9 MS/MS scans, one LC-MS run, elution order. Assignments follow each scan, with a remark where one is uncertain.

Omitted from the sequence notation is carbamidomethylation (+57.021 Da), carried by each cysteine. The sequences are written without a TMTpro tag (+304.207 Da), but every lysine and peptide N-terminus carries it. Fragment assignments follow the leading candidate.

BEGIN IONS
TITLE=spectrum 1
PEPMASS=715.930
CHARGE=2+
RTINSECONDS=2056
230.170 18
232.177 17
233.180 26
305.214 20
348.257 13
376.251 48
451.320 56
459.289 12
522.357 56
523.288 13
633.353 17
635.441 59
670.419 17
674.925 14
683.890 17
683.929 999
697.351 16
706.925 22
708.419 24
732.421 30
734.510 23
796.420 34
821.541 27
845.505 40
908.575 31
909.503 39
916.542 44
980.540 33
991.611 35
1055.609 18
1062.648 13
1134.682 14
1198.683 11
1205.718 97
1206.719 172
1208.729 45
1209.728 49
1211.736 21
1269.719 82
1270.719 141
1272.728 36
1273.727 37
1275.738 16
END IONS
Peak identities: 451.320 y1, 522.357 y2, 635.441 y3, 734.510 y4, 821.541 y5, 908.575 y6, 1055.609 y7, 376.251 b1, 523.288 b2, 697.351 b4, 796.420 b5, 909.503 b6, 980.540 b7, 991.611 y7-64, 459.289 b2-64, 633.353 b4-64, 732.421 b5-64, 845.505 b6-64, 916.542 b7-64, 348.257 a1, 683.929 p-64^2, 706.925 p-18^2, 305.214 cleaved tag
Candidates:
1) AM(+15.99)SSVLAK: 99%
Intensity explained: 66%; Cleavages seen: 7 of 7; Protein: Eukaryotic translation initiation factor 3 subunit A (Eif3a, P23116); Termini: one end was not made by the enzyme

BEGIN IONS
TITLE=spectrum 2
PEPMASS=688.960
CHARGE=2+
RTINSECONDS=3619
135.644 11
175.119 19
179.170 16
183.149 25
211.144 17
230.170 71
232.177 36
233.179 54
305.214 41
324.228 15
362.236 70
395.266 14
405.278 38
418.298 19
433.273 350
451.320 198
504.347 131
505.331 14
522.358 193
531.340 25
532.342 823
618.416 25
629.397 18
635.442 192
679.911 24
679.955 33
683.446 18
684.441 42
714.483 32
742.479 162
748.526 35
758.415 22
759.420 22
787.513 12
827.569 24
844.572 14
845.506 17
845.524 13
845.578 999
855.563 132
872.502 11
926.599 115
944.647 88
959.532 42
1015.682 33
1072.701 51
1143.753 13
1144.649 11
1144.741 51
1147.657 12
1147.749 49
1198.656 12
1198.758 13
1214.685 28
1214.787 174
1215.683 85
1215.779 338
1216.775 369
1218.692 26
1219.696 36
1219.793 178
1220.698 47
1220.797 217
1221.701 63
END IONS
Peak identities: 451.320 y1, 522.358 y2, 635.442 y3, 748.526 y4, 845.578 y5, 944.647 y6, 1015.682 y7, 362.236 b1, 433.273 b2, 532.342 b3, 629.397 b4, 742.479 b5, 855.563 b6, 926.599 b7, 505.331 y2-17, 618.416 y3-17, 405.278 a2, 504.347 a3, 714.483 a5, 827.569 a6, 679.955 p-18^2, 183.149 int(PI-28), 211.144 int(PI), 324.228 int(PIL), 395.266 int(PILA), 305.214 cleaved tag
Candidates:
1) GAVPILAK: 99%
Intensity explained: 63%; Cleavages seen: 7 of 7; Protein: A-kinase anchor protein 12 (Akap12, Q9WTQ5); Termini: one end was not made by the enzyme

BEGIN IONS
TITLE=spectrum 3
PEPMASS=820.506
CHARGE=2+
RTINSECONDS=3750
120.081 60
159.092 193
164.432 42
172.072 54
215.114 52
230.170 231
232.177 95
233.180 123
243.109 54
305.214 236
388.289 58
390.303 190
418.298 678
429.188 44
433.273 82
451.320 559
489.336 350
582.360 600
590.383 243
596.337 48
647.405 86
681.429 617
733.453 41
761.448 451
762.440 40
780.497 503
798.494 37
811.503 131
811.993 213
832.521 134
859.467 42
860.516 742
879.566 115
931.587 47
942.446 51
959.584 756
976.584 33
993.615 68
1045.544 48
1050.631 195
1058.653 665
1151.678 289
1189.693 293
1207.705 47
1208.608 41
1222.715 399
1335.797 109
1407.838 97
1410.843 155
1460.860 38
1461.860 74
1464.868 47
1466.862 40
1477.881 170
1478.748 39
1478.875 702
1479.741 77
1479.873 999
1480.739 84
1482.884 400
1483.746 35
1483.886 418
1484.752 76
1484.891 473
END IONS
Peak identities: 451.320 y1, 582.360 y2, 681.429 y3, 780.497 y4, 879.566 y5, 993.615 y6, 1050.631 y7, 1151.678 y8, 1222.715 y9, 418.298 b1, 489.336 b2, 590.383 b3, 647.405 b4, 761.448 b5, 860.516 b6, 959.584 b7, 1058.653 b8, 1189.693 b9, 976.584 y6-17, 390.303 a1, 733.453 a5, 832.521 a6, 931.587 a7, 811.503 p-18^2, 811.993 p-17^2, 172.072 int(GN), 305.214 cleaved tag
Candidates:
1) LATGNVVVMK: 99%
Intensity explained: 62%; Cleavages seen: 9 of 9; Protein: Aldehyde dehydrogenase, mitochondrial (Aldh2, P47738); Termini: one end was not made by the enzyme

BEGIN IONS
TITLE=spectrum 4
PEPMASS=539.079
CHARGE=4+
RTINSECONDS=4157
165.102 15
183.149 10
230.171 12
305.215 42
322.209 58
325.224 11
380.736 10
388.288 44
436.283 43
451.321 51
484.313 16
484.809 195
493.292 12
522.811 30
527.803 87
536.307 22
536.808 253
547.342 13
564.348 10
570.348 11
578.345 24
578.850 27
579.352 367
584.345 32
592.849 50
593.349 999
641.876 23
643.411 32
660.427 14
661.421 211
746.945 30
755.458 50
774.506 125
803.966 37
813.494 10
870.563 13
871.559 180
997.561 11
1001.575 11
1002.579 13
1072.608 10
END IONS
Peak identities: 451.321 y1, 661.421 y3, 774.506 y4, 871.559 y5, 436.283 y5^2, 484.809 y6^2, 547.342 b2, 380.736 b4^2, 493.292 b7^2, 1072.608 b8, 536.808 b8^2, 593.349 b9^2, 641.876 b10^2, 746.945 b12^2, 643.411 y3-18, 527.803 b8-18^2, 584.345 b9-18^2, 305.215 cleaved tag
Candidates:
1) IEGRPGASLPPLN(-17.03)LK: 65%

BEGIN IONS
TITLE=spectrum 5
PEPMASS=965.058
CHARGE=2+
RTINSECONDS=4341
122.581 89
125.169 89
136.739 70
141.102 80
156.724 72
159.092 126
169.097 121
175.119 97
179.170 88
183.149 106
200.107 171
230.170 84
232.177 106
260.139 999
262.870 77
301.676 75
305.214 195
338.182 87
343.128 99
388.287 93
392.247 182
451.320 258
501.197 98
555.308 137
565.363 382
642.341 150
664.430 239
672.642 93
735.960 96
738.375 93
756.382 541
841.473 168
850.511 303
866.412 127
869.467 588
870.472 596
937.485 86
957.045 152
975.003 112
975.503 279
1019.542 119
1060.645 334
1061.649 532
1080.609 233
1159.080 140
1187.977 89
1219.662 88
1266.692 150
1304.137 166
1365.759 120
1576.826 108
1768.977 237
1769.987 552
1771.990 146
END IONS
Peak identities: 451.320 y1, 565.363 y2, 664.430 y3, 850.511 y4, 1060.645 y6, 392.247 b1, 555.308 b2, 642.341 b3, 756.382 b4, 869.467 b5, 738.375 b4-18, 841.473 a5, 159.092 immonium W, 305.214 cleaved tag, 870.472 b5 isotope
Candidates:
1) SYSNLPIWVNK: 99%
Intensity explained: 40%; Cleavages seen: 9 of 10; Protein: Cytoplasmic dynein 1 heavy chain 1 (Dync1h1, Q9JHU4); Termini: one end was not made by the enzyme

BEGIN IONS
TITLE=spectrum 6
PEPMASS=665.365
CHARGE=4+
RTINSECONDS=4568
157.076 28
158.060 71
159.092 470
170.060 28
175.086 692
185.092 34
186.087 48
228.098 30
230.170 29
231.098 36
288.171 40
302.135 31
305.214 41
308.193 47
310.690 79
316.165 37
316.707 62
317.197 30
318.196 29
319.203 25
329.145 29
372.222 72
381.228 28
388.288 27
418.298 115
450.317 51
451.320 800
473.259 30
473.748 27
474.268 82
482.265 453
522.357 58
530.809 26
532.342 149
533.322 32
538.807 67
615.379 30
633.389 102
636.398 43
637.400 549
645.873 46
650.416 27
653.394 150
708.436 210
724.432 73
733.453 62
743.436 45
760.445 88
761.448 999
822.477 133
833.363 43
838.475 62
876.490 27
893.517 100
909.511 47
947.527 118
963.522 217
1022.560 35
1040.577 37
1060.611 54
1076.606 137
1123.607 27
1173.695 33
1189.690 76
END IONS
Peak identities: 451.320 y1, 637.400 y2, 319.203 y2^2, 708.436 y3, 822.477 y4, 893.517 y5, 1022.560 y6, 1123.607 y7, 418.298 b1, 532.342 b2, 633.389 b3, 761.448 b4, 963.522 b5, 1076.606 b6, 1189.690 b7, 310.690 y2-17^2, 876.490 y5-17, 615.379 b3-18, 743.436 b4-18, 733.453 a4, 186.087 int(AN), 231.098 int(TE), 288.171 int(W(+15.99)L-28), 302.135 int(TEA), 316.165 int(W(+15.99)L), 159.092 immonium W, 305.214 cleaved tag
Candidates:
1) INTQW(+15.99)LLTSGTTEANAWK: 75%

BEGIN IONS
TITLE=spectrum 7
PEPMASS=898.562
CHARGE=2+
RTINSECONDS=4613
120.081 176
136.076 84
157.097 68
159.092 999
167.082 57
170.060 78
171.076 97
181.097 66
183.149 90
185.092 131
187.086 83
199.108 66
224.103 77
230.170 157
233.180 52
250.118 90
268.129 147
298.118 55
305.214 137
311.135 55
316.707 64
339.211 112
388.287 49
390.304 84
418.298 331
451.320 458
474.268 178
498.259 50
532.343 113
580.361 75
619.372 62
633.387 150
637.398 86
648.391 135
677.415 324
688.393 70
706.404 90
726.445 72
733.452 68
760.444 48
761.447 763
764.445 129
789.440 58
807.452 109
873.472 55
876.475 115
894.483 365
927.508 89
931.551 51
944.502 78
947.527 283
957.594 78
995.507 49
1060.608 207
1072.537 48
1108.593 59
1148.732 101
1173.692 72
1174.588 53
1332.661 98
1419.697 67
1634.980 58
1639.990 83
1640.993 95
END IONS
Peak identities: 451.320 y1, 726.445 y3, 1148.732 y7, 648.391 b3, 957.594 b6, 120.081 immonium F, 305.214 cleaved tag
Candidates:
1) TIEPVILFQK: 40%

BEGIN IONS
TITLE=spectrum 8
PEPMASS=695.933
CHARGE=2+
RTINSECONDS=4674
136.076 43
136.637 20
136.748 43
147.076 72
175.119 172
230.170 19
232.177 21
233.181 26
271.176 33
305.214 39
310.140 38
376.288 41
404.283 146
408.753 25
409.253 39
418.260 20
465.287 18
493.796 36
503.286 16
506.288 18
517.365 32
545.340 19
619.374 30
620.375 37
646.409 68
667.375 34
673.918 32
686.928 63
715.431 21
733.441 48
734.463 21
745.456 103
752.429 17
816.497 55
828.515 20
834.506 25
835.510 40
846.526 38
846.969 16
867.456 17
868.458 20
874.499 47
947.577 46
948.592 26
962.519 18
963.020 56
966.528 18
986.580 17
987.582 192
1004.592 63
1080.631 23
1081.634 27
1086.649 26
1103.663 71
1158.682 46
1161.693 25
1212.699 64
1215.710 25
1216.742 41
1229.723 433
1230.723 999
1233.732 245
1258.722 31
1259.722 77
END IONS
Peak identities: 175.119 y1, 545.340 y5, 745.456 y7, 874.499 y8, 987.582 y9, 404.283 b1, 517.365 b2, 646.409 b3, 733.441 b4, 846.526 b5, 947.577 b6, 1004.592 b7, 1103.663 b8, 1216.742 b9, 271.176 y2-17, 715.431 b4-18, 828.515 b5-18, 986.580 b7-18, 376.288 a1, 686.928 p-18^2, 305.214 cleaved tag
Candidates:
1) VLESLTGVLR: 99%
Intensity explained: 31%; Cleavages seen: 9 of 9; Protein: Importin-4 (Ipo4, Q8VI75); Termini: one end was not made by the enzyme

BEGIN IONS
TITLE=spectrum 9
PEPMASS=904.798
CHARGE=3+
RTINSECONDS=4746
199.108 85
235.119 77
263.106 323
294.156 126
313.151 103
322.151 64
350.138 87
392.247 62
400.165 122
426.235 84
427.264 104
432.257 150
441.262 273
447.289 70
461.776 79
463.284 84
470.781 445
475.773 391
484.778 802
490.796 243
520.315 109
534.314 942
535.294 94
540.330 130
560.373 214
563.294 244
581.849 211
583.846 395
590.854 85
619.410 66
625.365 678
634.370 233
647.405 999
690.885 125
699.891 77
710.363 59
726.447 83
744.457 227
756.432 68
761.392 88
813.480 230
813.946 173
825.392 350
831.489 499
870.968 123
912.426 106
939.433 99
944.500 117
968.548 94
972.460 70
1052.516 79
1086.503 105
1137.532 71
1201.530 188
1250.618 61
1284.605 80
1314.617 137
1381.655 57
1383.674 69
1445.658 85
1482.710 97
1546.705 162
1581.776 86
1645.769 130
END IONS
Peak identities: 350.138 y3, 912.426 y8, 447.289 b2, 560.373 b3, 744.457 b5, 441.262 b6^2, 490.796 b7^2, 540.330 b8^2, 590.854 b9^2, 726.447 b5-18, 432.257 b6-18^2, 581.849 b9-18^2
Candidates:
1) AALPSHVVTMLDNFPTNLHPM(+15.99)S: 60%
2) AALPSHVVTMLDNFPTNLHP(+15.99)MS: 20%
The doubt is over which residue is modified.

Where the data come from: The specimen is from Mus musculus. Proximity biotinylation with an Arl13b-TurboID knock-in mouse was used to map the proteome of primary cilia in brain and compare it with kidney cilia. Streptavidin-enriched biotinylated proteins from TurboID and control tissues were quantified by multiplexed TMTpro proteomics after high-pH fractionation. Recorded for this sample: extract: streptavidin-enriched biotinylated proteins; fraction: fraction 10. The proteins were cleaved with trypsin. MS/MS fragmentation: HCD.